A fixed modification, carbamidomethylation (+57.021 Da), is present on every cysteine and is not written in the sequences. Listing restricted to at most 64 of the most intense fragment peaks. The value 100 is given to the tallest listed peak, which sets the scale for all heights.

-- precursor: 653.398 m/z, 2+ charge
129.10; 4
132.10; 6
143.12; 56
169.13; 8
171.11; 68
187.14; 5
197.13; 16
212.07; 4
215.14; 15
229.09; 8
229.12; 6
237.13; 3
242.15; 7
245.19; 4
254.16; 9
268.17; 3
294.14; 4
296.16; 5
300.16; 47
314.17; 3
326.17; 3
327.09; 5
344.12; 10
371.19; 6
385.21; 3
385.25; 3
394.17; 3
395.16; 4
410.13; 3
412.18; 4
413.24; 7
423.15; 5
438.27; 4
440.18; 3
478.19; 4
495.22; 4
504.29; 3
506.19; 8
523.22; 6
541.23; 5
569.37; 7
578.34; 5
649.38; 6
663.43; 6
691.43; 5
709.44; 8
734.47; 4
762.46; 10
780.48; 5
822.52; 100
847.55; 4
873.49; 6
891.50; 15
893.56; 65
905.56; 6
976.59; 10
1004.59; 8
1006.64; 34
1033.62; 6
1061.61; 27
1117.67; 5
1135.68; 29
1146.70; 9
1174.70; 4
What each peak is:
- y_1 +L, 132.10
- y_2 +L, 245.19
- y_6, 569.37
- y_8 +PR, 822.52
- y_9 +A, 893.56
- y_10 +I, 1006.64
- y_11 +E, 1135.68
- b_2 +AV, 171.11
- b_3 +E, 300.16
- b_4 +I, 413.24
- b_10, 1004.59
- b_11 +G, 1061.61
- b_12 +L, 1174.70
- y_11-H2O, 1117.67
- a_2, 143.12
- a_4, 385.25
- a_10, 976.59
- a_11, 1033.62
- a_12, 1146.70
- internal PV-CO, 169.13
- internal PV, 197.13
- internal VE, 229.12
- internal AGL, 242.15
- internal PR, 254.16
- internal PVA, 268.17
- internal EIA-H2O, 296.16
- internal EIA, 314.17
- internal PVAGL, 438.27
- internal PRPVAG, 578.34
Top candidate: AVEIAPRPVAGLL
ID confidence: 0.99
Calculated mass: 1304.7816 Da
Intensity explained: 74%
Cleavages seen: 8 of 12
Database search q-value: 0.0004
Observed mass: 1304.781 Da
Cleavage: one end was not made by the enzyme

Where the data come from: The sample was prepared from Caenorhabditis elegans. Conditions of this sample: strain: syp-4::ha(ie29); gfp::cosa-1(meIs8); genotype: HA-tagged SYP-4, GFP-tagged COSA-1; material: meiotic nuclei from germline; time: young adult (48 hours after L1); medium: peptone-enriched nematode growth medium with E. coli OP50; treatment: bait: anti-HA antibody (SYP-4::HA); extract: anti-HA immunoprecipitation, in-gel digestion. Digested with chymotrypsin.